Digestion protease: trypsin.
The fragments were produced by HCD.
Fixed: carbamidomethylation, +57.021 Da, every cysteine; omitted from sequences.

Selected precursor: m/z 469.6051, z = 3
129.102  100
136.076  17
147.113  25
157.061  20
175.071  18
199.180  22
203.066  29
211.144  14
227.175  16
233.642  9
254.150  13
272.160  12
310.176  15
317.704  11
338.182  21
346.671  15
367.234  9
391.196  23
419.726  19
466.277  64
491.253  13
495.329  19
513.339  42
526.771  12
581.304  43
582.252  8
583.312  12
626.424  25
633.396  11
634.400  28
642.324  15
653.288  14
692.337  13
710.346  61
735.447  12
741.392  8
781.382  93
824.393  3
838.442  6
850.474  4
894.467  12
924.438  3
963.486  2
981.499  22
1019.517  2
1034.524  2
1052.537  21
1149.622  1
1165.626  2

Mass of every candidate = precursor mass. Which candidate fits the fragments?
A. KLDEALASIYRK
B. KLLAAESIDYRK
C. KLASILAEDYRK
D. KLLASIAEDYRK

D - KLLASIAEDYRK.

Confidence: almost certain
Ions assigned: y(1) = 147.113 | y(3) = 466.277 | y(3)^2+ = 233.642 | y(4) = 581.304 | y(5) = 710.346 | y(6) = 781.382 | y(6)^2+ = 391.196 | y(7) = 894.467 | y(8) = 981.499 | y(8)^2+ = 491.253 | y(9) = 1052.537 | y(9)^2+ = 526.771 | y(10) = 1165.626 | y(10)^2+ = 583.312 | b(5) = 513.339 | b(6) = 626.424 | y(1)-H2O = 129.102 | y(5)-H2O = 692.337 | y(5)-H2O^2+ = 346.671 | y(8)-H2O = 963.486 | y(9)-H2O = 1034.524 | b(5)-H2O = 495.329 | int(LL-CO) = 199.180 | int(LL) = 227.175 | int(LAS-H2O) = 254.150 | int(LAS) = 272.160 | immonium Y = 136.076